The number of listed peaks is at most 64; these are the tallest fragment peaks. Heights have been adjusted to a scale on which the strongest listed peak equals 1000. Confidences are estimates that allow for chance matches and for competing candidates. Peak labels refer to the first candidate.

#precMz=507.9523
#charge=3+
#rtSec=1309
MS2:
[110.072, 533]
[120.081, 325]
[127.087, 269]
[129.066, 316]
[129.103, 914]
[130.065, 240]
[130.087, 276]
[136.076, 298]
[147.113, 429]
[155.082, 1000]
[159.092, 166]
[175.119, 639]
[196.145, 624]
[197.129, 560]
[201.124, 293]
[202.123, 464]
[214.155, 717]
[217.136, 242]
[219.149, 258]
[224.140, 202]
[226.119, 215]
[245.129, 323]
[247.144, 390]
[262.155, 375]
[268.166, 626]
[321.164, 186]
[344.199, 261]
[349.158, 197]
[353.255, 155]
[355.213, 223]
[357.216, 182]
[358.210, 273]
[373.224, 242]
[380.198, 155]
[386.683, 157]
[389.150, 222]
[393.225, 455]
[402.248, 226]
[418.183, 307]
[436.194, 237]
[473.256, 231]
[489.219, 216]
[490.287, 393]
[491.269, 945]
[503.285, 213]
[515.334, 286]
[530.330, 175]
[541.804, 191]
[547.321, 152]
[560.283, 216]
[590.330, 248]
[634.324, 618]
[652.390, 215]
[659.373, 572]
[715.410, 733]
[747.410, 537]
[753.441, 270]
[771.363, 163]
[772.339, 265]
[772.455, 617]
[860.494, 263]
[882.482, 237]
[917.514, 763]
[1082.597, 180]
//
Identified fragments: {"y1": 175.12, "y3": 402.25, "y4": 515.33, "y5": 652.39, "y6": 753.44, "y7": 882.48, "y9": 1082.60, "y9^2+": 541.80, "y10^2+": 590.33, "b2-H2O": 224.14, "a2": 214.16, "immonium H": 110.07}
Peptide matches: {"QITPSLETHLVQR": "99%"}
PTMs: none | Error: +2.6 ppm | Protein match: 5-taurinomethyluridine-[tRNA] synthase subunit MTO1, mitochondrial (MTO1, Q9Y2Z2) | Precursor neutral mass: 1520.835 Da | Order not fixed by the main ion series: Q1-T3, S5-L6, V11-Q12

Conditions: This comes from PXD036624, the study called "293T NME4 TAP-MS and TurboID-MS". Derived from Homo sapiens. Sample details: strain: HEK293T; material: cells; treatment: bait: NME4. Proteins were digested with trypsin. Fragment spectra were generated by HCD and measured on Q Exactive HF.